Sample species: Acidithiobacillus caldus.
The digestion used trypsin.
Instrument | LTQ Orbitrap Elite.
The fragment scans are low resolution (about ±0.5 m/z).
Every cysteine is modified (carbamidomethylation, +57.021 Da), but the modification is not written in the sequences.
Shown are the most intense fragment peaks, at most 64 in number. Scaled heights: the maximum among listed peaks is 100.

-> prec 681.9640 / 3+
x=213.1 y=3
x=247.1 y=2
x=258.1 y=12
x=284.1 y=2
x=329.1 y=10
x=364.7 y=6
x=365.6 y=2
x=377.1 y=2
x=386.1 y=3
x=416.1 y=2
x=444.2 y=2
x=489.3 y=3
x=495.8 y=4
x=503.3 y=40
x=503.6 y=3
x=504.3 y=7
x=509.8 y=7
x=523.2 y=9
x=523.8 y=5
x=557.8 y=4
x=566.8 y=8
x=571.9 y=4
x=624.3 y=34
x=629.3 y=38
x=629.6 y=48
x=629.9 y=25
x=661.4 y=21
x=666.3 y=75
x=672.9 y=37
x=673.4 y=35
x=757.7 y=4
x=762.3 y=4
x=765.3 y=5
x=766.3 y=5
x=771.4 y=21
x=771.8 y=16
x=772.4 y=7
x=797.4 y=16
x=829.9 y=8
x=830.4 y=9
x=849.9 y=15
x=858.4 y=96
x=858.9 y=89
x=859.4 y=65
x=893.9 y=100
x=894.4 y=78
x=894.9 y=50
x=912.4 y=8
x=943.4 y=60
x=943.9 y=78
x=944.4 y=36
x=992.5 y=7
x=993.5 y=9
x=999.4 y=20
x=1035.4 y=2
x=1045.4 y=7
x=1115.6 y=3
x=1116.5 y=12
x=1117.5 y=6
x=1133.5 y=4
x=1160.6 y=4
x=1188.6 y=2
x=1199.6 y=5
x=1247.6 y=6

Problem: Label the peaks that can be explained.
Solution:
m/z 893.9: y16^2
m/z 858.4: y15^2
m/z 943.9: y17^2
m/z 666.3: y6
m/z 629.6: y17^3
m/z 503.3: y5
m/z 624.3: b12^2
m/z 771.4: b14^2
m/z 999.4: y9
m/z 797.4: y7
m/z 258.1: b3
m/z 329.1: b4
m/z 523.2: b10^2
m/z 912.4: y8
m/z 566.8: b11^2
m/z 829.9: y14^2
m/z 1045.4: b10
m/z 1247.6: b12
m/z 765.3: y13^2
m/z 762.3: b14-18^2
m/z 557.8: b11-18^2
m/z 386.1: b5

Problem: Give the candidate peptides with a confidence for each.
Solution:
* SAVAGETHEYSDMYPGMAK	high